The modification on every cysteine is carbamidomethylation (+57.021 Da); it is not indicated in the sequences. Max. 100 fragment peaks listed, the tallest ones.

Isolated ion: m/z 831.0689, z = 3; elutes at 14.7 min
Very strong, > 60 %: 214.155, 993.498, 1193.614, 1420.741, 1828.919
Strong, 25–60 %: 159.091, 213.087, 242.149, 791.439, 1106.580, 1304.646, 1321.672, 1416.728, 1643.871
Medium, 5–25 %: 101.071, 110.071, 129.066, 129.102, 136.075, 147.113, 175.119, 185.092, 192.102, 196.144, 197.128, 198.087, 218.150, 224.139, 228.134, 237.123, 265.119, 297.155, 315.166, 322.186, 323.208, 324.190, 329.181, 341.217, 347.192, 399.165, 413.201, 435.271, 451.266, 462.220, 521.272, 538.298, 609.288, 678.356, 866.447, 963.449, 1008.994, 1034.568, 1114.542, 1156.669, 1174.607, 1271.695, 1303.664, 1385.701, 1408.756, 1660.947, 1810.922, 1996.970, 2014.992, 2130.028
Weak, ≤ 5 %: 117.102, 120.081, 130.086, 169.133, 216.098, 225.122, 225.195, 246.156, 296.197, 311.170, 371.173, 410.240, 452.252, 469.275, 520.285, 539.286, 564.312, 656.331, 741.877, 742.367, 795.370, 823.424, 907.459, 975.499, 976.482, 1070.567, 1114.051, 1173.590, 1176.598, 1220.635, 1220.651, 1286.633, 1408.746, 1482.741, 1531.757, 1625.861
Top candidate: YTPDWPSLDSRPLPAWFDEAK
Match confidence: 0.99
Not ruled out: none
Elemental formula: C117H163N27O34
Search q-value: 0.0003
Order not shown by the fragments: Y1-T2, S7-L8, S10-R11, P12-L13, P14-A15
Peak assignments: 120.081 imm F | 129.102 y1-18 | 130.086 y1-17 | 136.075 imm Y | 147.113 y1 | 159.091 imm W | 218.150 y2 | 237.123 a2 | 265.119 b2 | 329.181 y3-18 | 347.192 y3 | 371.173 WPS internal | 399.165 PDW internal | 413.201 PSLD internal | 462.220 y4 | 609.288 y5 | 656.331 PSLDSR internal | 795.370 y6 | 866.447 y15^2 | 963.449 y8 | 1114.051 y19^2 | 1173.590 y10 | 1416.728 y12 | 1531.757 y13 | 1810.922 y16-18 | 1828.919 y16 | 1996.970 y17-18 | 2014.992 y17 | 2130.028 y18

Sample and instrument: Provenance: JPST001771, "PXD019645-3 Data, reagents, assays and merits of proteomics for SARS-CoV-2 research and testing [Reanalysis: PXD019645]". Sample details: material: cells. Peptides were produced with trypsin as the protease. The mass spectrometer was Orbitrap Fusion Lumos.